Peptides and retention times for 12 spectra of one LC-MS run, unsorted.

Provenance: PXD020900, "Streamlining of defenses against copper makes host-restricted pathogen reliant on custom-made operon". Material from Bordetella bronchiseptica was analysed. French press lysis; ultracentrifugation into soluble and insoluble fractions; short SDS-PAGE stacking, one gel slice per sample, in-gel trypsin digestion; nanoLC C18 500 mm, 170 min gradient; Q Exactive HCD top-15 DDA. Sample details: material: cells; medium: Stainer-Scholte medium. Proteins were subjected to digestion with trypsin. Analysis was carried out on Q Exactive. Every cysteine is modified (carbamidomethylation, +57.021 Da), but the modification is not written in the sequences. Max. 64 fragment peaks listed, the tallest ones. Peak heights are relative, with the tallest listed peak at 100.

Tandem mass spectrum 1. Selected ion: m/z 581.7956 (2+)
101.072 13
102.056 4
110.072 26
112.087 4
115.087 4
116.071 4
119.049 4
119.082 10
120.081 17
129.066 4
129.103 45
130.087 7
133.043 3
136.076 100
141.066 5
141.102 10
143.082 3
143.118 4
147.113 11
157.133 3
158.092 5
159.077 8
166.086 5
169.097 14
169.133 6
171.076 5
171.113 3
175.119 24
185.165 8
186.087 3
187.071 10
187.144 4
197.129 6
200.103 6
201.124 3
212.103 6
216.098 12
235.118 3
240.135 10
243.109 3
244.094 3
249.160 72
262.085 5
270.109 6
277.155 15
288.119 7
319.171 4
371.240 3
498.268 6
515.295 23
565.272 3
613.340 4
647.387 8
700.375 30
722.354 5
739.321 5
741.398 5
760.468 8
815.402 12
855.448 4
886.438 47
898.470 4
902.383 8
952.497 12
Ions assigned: 175.12 (y1), 319.17 (y3), 515.30 (y5), 700.38 (y7), 815.40 (y8), 886.44 (y9), 277.16 (b2), 158.09 (y1-17), 498.27 (y5-17), 249.16 (a2), 159.08 (int(AD-28)), 169.13 (int(PV-28)), 186.09 (int(GQ)), 187.07 (int(AD)), 197.13 (int(PV)), 244.09 (int(ADG)), 101.07 (Q immonium), 112.09 (R-17 immonium), 136.08 (Y immonium)
Proposed peptide: YIADGQPVGSR
Assignment confidence: 99%
Retention time: 65.7 min

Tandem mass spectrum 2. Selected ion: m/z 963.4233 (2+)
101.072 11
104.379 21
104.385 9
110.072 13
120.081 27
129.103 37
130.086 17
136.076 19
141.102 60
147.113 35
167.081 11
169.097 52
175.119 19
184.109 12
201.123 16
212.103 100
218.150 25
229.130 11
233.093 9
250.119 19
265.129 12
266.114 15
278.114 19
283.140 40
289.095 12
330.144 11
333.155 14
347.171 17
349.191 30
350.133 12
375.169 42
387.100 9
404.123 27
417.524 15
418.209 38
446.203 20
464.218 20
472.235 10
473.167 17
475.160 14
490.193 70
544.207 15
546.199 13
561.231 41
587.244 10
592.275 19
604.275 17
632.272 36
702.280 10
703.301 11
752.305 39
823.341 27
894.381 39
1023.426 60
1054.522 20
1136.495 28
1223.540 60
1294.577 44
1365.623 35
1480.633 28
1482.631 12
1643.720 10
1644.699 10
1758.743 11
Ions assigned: 147.11 (y1), 218.15 (y2), 349.19 (y3), 464.22 (y4), 592.28 (y5), 752.31 (y6), 823.34 (y7), 894.38 (y8), 1023.43 (y9), 1223.54 (y11), 1294.58 (y12), 1365.62 (y13), 1480.63 (y14), 169.10 (b2), 283.14 (b3), 446.20 (b4), 561.23 (b5), 632.27 (b6), 703.30 (b7), 129.10 (y1-18), 130.09 (y1-17), 201.12 (y2-17), 265.13 (b3-18), 266.11 (b3-17), 544.21 (b5-17), 141.10 (a2), 418.21 (a4), 604.28 (a6), 184.11 (int(PN-28)), 212.10 (int(PN)), 250.12 (int(NY-28)), 278.11 (int(NY)), 289.10 (int(CQ)), 350.13 (int(YDA)), 375.17 (int(PNY)), 404.12 (int(CQD)), 475.16 (int(ACQD)), 490.19 (int(PNYD)), 101.07 (Q immonium), 136.08 (Y immonium)
Proposed peptide: APNYDAASIEAACQDMAK
Assignment confidence: 99%
Retention time: 148.3 min

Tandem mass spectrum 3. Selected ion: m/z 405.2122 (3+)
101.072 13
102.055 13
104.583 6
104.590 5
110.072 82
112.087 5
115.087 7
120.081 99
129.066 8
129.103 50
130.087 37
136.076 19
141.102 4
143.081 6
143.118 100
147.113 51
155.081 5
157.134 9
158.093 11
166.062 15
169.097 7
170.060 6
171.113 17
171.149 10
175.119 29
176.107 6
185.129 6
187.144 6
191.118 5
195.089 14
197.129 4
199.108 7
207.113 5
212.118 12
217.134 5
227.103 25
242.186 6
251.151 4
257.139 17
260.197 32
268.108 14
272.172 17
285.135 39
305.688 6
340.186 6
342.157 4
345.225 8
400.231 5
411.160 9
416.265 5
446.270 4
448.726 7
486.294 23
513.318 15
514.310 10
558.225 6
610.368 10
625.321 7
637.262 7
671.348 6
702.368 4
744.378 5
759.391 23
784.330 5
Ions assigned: 147.11 (y1), 260.20 (y2), 486.29 (y4), 702.37 (y6), 759.39 (y7), 448.73 (y8(2+)), 171.11 (b2), 129.10 (y1-18), 130.09 (y1-17), 242.19 (y2-18), 143.12 (a2), 195.09 (int(HG)), 199.11 (int(EP-28)), 227.10 (int(EP)), 257.14 (int(FH-28)), 285.14 (int(FH)), 340.19 (int(PEL)), 342.16 (int(FHG)), 411.16 (int(HGSE)), 102.06 (E immonium), 110.07 (H immonium), 120.08 (F immonium)
Proposed peptide: AVFHGSEPELK
Assignment confidence: 99%
Likely interfering peptide: VVPPAVAR/2 at m/z 404.76, with 175.12 (y1), 345.23 (y3), 416.27 (y4), 513.32 (y5), 610.37 (y6)
Retention time: 68.3 min

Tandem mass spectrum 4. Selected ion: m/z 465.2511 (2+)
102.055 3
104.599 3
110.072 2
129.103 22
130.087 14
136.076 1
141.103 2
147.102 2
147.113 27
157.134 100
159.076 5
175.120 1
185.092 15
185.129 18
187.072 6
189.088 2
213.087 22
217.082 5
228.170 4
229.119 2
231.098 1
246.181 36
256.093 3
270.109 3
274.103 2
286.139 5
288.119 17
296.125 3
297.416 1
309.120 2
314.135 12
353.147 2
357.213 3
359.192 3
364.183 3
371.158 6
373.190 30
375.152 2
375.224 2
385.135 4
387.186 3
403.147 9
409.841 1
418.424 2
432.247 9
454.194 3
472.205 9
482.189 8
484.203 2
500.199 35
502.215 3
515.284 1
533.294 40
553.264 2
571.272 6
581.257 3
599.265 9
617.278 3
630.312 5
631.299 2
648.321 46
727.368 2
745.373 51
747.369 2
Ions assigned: 147.11 (y1), 246.18 (y2), 375.22 (y3), 432.25 (y4), 533.29 (y5), 648.32 (y6), 745.37 (y7), 373.19 (y7(2+)), 185.13 (b2), 129.10 (y1-18), 130.09 (y1-17), 228.17 (y2-18), 357.21 (y3-18), 515.28 (y5-18), 630.31 (y6-18), 631.30 (y6-17), 727.37 (y7-18), 364.18 (y7-18(2+)), 157.13 (a2), 159.08 (int(TG)), 185.09 (int(PD-28)), 187.07 (int(GE)), 189.09 (int(DT-28)), 213.09 (int(PD)), 217.08 (int(DT)), 229.12 (int(EV)), 256.09 (int(DTG-18)), 270.11 (int(TGE-18)), 274.10 (int(DTG)), 286.14 (int(GEV)), 288.12 (int(TGE)), 296.13 (int(PDT-18)), 314.14 (int(PDT)), 371.16 (int(PDTG)), 387.19 (int(TGEV)), 403.15 (int(DTGE)), 500.20 (int(PDTGE)), 599.27 (int(PDTGEV)), 102.06 (E immonium)
Proposed peptide: ALPDTGEVK
Assignment confidence: 99%
Retention time: 63.0 min

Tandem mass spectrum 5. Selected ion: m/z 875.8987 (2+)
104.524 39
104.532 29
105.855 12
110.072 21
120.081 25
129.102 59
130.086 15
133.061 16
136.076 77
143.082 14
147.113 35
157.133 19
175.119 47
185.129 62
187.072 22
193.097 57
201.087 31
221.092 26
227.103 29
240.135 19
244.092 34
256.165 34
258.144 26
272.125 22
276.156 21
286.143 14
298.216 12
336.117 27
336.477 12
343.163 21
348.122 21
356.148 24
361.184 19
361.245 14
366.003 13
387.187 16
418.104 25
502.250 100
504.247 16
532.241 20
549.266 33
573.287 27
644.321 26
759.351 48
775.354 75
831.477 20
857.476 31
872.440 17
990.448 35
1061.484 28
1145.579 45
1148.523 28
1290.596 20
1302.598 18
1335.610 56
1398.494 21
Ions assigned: 175.12 (y1), 361.18 (y3), 549.27 (y5), 775.35 (y7), 990.45 (y9), 1061.48 (y10), 1148.52 (y11), 185.13 (b2), 256.17 (b3), 532.24 (y5-17), 1302.60 (y13-64), 157.13 (a2), 272.13 (int(AAE)), 343.16 (int(AAEA)), 348.12 (int(EAM[+15.9949]))
Proposed peptide: LAAEAM[+15.9949]SANTPESTGER
Assignment confidence: 99%
Retention time: 84.1 min

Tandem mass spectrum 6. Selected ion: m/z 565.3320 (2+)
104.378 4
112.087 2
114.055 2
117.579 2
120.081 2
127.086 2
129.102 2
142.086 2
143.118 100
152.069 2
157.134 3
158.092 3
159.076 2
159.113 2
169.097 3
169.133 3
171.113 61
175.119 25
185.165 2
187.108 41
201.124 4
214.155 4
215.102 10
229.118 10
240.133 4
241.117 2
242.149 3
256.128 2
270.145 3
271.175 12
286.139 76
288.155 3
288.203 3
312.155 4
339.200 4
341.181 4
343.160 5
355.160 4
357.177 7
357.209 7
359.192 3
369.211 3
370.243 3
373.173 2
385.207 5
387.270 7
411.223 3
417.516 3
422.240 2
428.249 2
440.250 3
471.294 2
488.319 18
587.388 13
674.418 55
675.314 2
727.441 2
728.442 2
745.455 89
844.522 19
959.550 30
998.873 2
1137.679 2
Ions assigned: 175.12 (y1), 288.20 (y2), 387.27 (y3), 488.32 (y4), 587.39 (y5), 674.42 (y6), 745.46 (y7), 844.52 (y8), 959.55 (y9), 171.11 (b2), 286.14 (b3), 385.21 (b4), 158.09 (y1-17), 271.18 (y2-17), 370.24 (y3-17), 471.29 (y4-17), 727.44 (y7-18), 143.12 (a2), 159.08 (int(AS)), 159.11 (int(SV-28)), 169.10 (int(SV-18)), 187.11 (int(SV)), 201.12 (int(VT)), 215.10 (int(DV)), 229.12 (int(LD)), 270.15 (int(SVT-18)), 288.16 (int(SVT)), 359.19 (int(ASVT)), 373.17 (int(DVAS)), 112.09 (R-17 immonium)
Proposed peptide: GLDVASVTVLR
Assignment confidence: 99%
Retention time: 165.5 min

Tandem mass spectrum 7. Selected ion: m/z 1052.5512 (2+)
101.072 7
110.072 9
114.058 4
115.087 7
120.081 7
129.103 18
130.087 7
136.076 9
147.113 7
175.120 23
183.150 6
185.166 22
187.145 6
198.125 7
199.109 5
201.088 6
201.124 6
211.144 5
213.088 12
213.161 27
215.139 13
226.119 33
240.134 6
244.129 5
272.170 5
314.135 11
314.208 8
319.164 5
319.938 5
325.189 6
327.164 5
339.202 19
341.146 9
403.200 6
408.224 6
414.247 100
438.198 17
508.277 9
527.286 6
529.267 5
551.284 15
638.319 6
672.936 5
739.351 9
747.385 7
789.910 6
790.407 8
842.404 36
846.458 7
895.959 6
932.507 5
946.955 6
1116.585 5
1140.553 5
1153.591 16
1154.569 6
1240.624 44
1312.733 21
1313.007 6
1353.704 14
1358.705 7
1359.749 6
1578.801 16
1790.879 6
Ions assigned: 175.12 (y1), 414.25 (y4), 529.27 (y5), 842.40 (y8), 1153.59 (y11), 1240.62 (y12), 1353.70 (y13), 1578.80 (y15), 789.91 (y15(2+)), 1790.88 (y17), 895.96 (y17(2+)), 213.16 (b2), 314.21 (b3), 1359.75 (b13), 508.28 (b5-18), 185.17 (a2), 183.15 (int(PL-28)), 187.15 (int(LT-28)), 198.13 (int(PQ-28)), 199.11 (int(TP)), 201.12 (int(LS)), 211.14 (int(PL)), 213.09 (int(PD)), 215.14 (int(LT)), 226.12 (int(PQ)), 240.13 (int(PAA)), 314.14 (int(TPD)), 339.20 (int(PQL)), 341.15 (int(DPQ)), 438.20 (int(PDPQ)), 527.29 (int(PQLST)), 551.28 (int(PDPQL)), 638.32 (int(PDPQLS)), 101.07 (Q immonium), 790.41 (y15(2+) 13C)
Proposed peptide: VLTPDPQLSTPLPSEDPAAR
Assignment confidence: 99%
Retention time: 182.5 min

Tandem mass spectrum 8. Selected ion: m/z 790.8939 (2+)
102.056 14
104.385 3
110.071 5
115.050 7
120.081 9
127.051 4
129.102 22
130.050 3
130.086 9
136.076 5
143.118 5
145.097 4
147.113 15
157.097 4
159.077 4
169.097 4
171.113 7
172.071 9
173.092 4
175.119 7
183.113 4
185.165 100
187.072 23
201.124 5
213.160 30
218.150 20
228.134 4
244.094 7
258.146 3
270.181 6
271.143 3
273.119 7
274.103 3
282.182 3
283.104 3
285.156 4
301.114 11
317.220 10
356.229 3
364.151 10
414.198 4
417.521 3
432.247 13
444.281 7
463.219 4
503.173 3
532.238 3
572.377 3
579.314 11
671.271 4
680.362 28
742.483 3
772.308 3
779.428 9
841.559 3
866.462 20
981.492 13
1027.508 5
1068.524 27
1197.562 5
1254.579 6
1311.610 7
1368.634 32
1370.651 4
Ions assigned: 147.11 (y1), 218.15 (y2), 317.22 (y3), 432.25 (y4), 579.31 (y5), 680.36 (y6), 779.43 (y7), 866.46 (y8), 981.49 (y9), 1068.52 (y10), 1197.56 (y11), 1254.58 (y12), 1311.61 (y13), 1368.63 (y14), 213.16 (b2), 270.18 (b3), 129.10 (y1-18), 130.09 (y1-17), 201.12 (y2-17), 185.17 (a2), 115.05 (int(GG)), 143.12 (int(LG-28)), 159.08 (int(GE-28)), 171.11 (int(LG)), 172.07 (int(GGG)), 187.07 (int(GE)), 228.13 (int(LGG)), 244.09 (int(GGE)), 274.10 (int(GES)), 285.16 (int(LGGG)), 301.11 (int(GGGE)), 364.15 (int(TFD)), 463.22 (int(VTFD)), 102.06 (E immonium), 120.08 (F immonium)
Proposed peptide: VLGGGESDSVTFDVAK
Assignment confidence: 99%
Retention time: 146.6 min

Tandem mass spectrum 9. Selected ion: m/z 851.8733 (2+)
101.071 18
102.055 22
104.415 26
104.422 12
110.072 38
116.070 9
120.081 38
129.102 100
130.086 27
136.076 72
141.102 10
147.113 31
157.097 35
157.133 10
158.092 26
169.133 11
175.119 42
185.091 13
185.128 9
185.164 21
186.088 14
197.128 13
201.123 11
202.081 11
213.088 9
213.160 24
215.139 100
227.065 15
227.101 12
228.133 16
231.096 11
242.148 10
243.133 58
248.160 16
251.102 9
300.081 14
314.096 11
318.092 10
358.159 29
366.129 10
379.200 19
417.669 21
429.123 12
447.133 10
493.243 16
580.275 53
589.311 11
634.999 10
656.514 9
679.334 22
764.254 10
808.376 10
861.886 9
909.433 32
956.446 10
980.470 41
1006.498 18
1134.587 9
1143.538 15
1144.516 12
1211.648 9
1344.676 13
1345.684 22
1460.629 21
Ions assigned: 147.11 (y1), 248.16 (y2), 379.20 (y3), 493.24 (y4), 580.28 (y5), 909.43 (y8), 980.47 (y9), 1143.54 (y10), 1460.63 (y13), 243.13 (b2), 358.16 (b3), 129.10 (y1-18), 130.09 (y1-17), 215.14 (a2), 202.08 (int(SN)), 213.09 (int(TE-18)), 231.10 (int(TE)), 300.08 (int(DSD-18)), 318.09 (int(DSD)), 366.13 (int(SDY)), 447.13 (int(EDSD)), 102.06 (E immonium), 136.08 (Y immonium)
Proposed peptide: IEDSDYATEVSNMTK
Assignment confidence: 99%
Retention time: 136.7 min

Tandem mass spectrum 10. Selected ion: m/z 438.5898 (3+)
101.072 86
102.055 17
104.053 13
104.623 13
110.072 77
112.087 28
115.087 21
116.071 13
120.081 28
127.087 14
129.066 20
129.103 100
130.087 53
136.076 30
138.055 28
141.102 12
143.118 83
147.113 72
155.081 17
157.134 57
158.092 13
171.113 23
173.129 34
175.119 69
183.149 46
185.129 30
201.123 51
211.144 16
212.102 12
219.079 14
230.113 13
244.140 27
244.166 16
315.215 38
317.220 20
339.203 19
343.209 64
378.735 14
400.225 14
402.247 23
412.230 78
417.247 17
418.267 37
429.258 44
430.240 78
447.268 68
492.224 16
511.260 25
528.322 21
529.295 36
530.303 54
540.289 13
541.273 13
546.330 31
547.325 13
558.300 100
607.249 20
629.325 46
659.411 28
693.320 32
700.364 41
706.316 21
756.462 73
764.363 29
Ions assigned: 147.11 (y1), 317.22 (y3), 418.27 (y4), 546.33 (y5), 659.41 (y6), 756.46 (y7), 378.74 (y7(2+)), 244.14 (b2), 343.21 (b3), 430.24 (b4), 558.30 (b5), 129.10 (y1-18), 130.09 (y1-17), 201.12 (y4-17(2+)), 529.30 (y5-17), 412.23 (b4-18), 540.29 (b5-18), 541.27 (b5-17), 315.22 (a3), 402.25 (a4), 530.30 (a5), 339.20 (int(QPL)), 101.07 (Q immonium), 112.09 (R-17 immonium)
Proposed peptide: RSVSQPLQTGIK
Assignment confidence: 99%
Retention time: 59.4 min

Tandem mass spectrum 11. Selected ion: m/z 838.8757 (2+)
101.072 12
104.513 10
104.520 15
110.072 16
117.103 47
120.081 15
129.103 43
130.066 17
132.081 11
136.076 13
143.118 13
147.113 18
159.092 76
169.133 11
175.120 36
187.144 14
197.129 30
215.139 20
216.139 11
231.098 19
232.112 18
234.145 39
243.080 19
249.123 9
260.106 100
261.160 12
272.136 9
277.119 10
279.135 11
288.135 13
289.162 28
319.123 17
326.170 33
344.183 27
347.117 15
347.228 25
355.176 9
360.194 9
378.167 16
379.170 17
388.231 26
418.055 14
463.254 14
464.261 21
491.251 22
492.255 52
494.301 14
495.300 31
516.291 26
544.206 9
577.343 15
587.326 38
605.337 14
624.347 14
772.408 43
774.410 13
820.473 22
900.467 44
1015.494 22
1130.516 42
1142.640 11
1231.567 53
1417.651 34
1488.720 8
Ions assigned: 175.12 (y1), 289.16 (y2), 388.23 (y3), 516.29 (y4), 587.33 (y5), 772.41 (y7), 900.47 (y8), 1015.49 (y9), 1130.52 (y10), 1231.57 (y11), 1417.65 (y12), 260.11 (b2), 272.14 (y2-17), 232.11 (a2), 288.14 (int(WT)), 319.12 (int(CW-28)), 347.12 (int(CW)), 101.07 (Q immonium), 159.09 (W immonium)
Proposed peptide: VCWTDDQGQAQVNR
Assignment confidence: 99%
Retention time: 93.4 min

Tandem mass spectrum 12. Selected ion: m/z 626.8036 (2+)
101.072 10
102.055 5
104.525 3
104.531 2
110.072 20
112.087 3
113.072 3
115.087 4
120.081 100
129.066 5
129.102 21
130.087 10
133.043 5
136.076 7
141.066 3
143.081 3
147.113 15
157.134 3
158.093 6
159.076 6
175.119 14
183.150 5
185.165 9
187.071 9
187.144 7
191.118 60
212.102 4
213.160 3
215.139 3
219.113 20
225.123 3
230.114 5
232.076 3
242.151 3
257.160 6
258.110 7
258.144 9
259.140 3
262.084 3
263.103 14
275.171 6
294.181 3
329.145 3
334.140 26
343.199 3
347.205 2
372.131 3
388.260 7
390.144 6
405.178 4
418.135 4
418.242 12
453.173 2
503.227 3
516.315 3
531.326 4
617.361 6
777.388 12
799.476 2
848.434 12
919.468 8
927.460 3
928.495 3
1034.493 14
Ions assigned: 147.11 (y1), 275.17 (y2), 388.26 (y3), 516.32 (y4), 617.36 (y5), 777.39 (y6), 848.43 (y7), 919.47 (y8), 1034.49 (y9), 219.11 (b2), 334.14 (b3), 405.18 (b4), 129.10 (y1-18), 130.09 (y1-17), 257.16 (y2-18), 258.14 (y2-17), 191.12 (a2), 115.09 (int(AA-28)), 143.08 (int(AA)), 159.08 (int(DA-28)), 187.07 (int(DA)), 212.10 (int(TQ-18)), 230.11 (int(TQ)), 232.08 (int(AC)), 242.15 (int(QL)), 258.11 (int(DAA)), 262.08 (int(CT)), 263.10 (int(FD)), 343.20 (int(TQL)), 372.13 (int(CTQ-18)), 390.14 (int(CTQ)), 503.23 (int(CTQL)), 101.07 (Q immonium), 120.08 (F immonium), 133.04 (C(cam) immonium)
Proposed peptide: AFDAACTQLQK
Assignment confidence: 99%
Retention time: 86.9 min